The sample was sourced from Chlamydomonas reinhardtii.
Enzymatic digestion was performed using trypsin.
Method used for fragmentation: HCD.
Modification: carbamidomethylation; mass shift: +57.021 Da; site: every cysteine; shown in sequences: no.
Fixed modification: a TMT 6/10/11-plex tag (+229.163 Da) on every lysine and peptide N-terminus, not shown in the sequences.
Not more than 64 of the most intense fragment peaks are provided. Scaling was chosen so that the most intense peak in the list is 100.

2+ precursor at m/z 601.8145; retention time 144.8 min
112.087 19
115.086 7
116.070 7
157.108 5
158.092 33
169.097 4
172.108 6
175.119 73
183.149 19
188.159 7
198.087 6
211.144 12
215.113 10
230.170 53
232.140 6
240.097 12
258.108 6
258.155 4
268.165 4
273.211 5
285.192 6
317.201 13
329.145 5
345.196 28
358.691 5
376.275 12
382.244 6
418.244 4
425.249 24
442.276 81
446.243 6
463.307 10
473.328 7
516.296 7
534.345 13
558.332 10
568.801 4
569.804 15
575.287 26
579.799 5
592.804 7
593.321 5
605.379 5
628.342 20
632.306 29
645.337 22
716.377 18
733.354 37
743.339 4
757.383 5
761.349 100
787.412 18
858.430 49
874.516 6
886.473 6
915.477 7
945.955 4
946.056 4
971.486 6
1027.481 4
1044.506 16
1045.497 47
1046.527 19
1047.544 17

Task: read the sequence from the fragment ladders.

The precursor has m/z 601.8145 and charge 2+, which gives a neutral mass of 1201.614 Da.

y series, read from the C-terminus, starting from water plus a proton (19.018):
y1 175.119: +156.101 = R
y2 232.140: +57.021 = G
y4 442.276: +210.136 = a gap that fits L/I + P (order open)
y ion 628.342: +186.066 = a gap that fits W, or A + D, or E + G (order open)
y ion 757.383: +129.041 = E
y ion 858.430: +101.047 = T
End of the y ladder to MH+: 344.19 = D with the terminal +229.16

Reading the b ions from the N-terminus, with a proton (1.007) as the start:
b1 345.196: +344.189 = D with the terminal +229.16
b2 446.243: +101.047 = T
b3 575.287: +129.044 = E
b4 632.306: +57.019 = G
b5 761.349: +129.043 = E
b7 971.486: +210.137 = a gap that fits L/I + P (order open)
(MH+ - H2O) less the final b ion: 213.13 = a gap that fits G + R, or N + V (order open)

Putting the steps together: DTEGE[210.137 Da]GR. This is not a full sequence.

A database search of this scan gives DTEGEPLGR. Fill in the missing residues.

- PL: calculated 210.137, observed 210.137
Calculated mass 1201.614 Da; observed 1201.614 Da.

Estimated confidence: 99%
Matched peaks: 175.119 -> y1, 232.140 -> y2, 442.276 -> y4, 628.342 -> y6, 757.383 -> y7, 858.430 -> y8, 345.196 -> b1, 446.243 -> b2, 575.287 -> b3, 632.306 -> b4, 761.349 -> b5, 971.486 -> b7, 157.108 -> y1-H2O, 158.092 -> y1-NH3, 215.113 -> y2-NH3, 425.249 -> y4-NH3, 743.339 -> b5-H2O, 317.201 -> a1, 418.244 -> a2, 733.354 -> a5, 592.804 -> prec-H2O^2+, 183.149 -> int(PL-CO), 211.144 -> int(PL), 268.165 -> int(PLG), 112.087 -> immonium R-NH3, 230.170 -> cleaved tag